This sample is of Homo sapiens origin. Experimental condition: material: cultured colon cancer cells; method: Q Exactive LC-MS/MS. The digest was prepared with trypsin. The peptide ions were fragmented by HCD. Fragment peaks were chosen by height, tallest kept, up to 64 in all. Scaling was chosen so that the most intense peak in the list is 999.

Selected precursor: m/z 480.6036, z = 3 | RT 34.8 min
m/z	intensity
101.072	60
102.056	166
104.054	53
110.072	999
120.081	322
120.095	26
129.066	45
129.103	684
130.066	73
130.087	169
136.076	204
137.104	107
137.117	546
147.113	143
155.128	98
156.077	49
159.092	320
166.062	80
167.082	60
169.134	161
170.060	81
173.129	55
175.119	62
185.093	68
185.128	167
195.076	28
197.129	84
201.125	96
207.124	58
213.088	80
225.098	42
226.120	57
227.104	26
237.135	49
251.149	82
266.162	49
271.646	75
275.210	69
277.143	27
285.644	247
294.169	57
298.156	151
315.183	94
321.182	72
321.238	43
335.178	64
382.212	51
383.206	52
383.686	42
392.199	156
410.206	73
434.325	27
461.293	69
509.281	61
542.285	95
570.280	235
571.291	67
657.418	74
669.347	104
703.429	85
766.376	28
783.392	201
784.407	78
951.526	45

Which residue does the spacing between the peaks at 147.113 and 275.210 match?
Spacing 128.097 -> lysine (K), residue mass 128.095.

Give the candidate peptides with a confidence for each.
HRFEVNPVWKK [very high]

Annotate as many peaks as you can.
102.056 E immonium, 110.072 H immonium, 120.081 F immonium, 129.103 y1-H2O, 130.087 y1-NH3, 147.113 y1, 159.092 W immonium, 169.134 internal PV-CO, 197.129 internal PV, 275.210 y2, 277.143 b2-NH3, 285.644 b4++, 294.169 b2, 315.183 internal WK, 335.178 b5++, 383.206 internal PVW, 383.686 b6-NH3++, 392.199 b6++, 461.293 y3, 542.285 a4, 570.280 b4, 657.418 y5, 669.347 b5, 766.376 b6-NH3, 783.392 b6

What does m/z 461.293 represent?
You are looking at y3 at m/z 461.293, which corresponds to the last 3 residues (WKK), charge 1+.

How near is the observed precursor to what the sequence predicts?
m/z (calc) = 480.6017; error = +3.9 ppm.

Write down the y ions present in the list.
y1, y2, y3 and y5.

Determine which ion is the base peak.
The m/z 110.072 peak is H immonium, meaning the immonium ion of histidine.